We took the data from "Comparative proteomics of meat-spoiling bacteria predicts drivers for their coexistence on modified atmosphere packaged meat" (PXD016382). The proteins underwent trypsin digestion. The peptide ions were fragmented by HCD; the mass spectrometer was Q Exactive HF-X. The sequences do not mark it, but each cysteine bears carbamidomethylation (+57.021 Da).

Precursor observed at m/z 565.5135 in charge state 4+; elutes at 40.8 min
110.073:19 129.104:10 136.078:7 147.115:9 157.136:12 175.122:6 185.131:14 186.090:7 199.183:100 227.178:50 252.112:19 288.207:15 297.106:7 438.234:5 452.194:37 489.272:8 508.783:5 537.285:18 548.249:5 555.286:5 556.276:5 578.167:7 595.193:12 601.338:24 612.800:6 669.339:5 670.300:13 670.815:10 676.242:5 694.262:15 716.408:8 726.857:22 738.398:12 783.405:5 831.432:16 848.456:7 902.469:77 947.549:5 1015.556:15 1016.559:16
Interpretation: QM(+15.99)GDM(+15.99)VIIDDYAHHPSEIR [0.90]
Formula: C95H147N27O33S2
Bonds covered: 10 of 18
Protein: UDP-N-acetylmuramate--L-alanine ligase (murC, A0AAW8RB66)
Protein's organism: Carnobacterium divergens
Observed mass: 2258.025 Da
Annotation: immonium H = 110.073; immonium Y = 136.078; y1+ = 175.122; y2+ = 288.207; y7++ = 438.234; y9++ = 555.286; b5-NH3+ = 578.167; b5+ = 595.193; y5+ = 601.338; y10++ = 612.800; b6+ = 694.262; y12++ = 726.857; y6+ = 738.398; y13++ = 783.405